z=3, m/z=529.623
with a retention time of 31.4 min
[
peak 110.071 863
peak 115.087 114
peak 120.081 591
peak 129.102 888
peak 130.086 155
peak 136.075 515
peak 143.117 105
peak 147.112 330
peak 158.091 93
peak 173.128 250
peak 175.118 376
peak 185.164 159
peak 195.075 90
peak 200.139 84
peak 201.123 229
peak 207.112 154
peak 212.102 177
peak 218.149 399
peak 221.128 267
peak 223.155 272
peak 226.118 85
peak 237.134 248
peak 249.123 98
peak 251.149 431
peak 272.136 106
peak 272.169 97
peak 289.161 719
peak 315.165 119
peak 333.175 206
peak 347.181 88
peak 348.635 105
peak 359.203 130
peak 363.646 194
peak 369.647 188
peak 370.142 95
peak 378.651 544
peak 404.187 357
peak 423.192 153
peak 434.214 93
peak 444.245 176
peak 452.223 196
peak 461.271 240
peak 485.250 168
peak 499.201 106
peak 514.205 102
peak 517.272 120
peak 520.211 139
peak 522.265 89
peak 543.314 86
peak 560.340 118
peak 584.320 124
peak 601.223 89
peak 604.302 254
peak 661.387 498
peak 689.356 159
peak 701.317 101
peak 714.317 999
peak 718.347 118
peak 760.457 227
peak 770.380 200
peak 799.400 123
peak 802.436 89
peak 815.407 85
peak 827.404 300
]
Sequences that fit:
#1 HLNSFDIVTVKDAK | very strong, 99%
Mods: none; Elemental formula: C71H115N19O22; Intensity explained: 50%; Bonds covered: 10 of 13; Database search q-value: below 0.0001; From protein: 40S ribosomal protein S4 (PHATRDRAFT_17324, B7FNY3); Residues: 201-214; Observed mass: 1585.847 Da; Residues the ladder does not order: H1-L2, N3-S4, F5-D6
Marked peaks: 110.071: imm. H, 120.081: imm. F, 129.102: y1-H2O, 130.086: y1-NH3, 147.112: y1, 200.139: y2-H2O, 201.123: y2-NH3, 218.149: y2, 223.155: a2, 251.149: b2, 315.165: y3-H2O, 333.175: y3, 347.181: b3-H2O, 434.214: b4-H2O, 444.245: y4-NH3, 452.223: b4, 461.271: y4, 543.314: y5-NH3, 560.340: y5, 661.387: y6, 714.317: b6, 760.457: y7, 827.404: b7

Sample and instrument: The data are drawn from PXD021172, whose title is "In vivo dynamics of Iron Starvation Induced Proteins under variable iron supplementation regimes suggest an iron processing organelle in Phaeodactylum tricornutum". Source organism: Phaeodactylum tricornutum. Sample details: material: cells. Enzyme: trypsin. Acquisition was done on Q Exactive Plus.